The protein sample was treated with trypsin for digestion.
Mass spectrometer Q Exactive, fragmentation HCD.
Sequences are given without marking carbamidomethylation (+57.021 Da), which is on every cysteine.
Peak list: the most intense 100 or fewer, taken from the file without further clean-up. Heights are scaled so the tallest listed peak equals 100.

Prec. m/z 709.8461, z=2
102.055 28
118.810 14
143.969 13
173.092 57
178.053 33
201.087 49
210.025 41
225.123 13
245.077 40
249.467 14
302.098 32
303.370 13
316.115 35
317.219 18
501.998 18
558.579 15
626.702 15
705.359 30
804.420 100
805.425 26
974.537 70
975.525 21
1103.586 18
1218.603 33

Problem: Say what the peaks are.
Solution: y3 317.219, y6 705.359, y7 804.420, y9 974.537, y10 1103.586, y11 1218.603, b2 201.087, b3 316.115, a2 173.092, int ED 245.077, int DEG 302.098, imm E 102.055, y7 isotope 805.425

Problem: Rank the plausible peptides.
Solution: AEDEGIVCVEGIK (99%)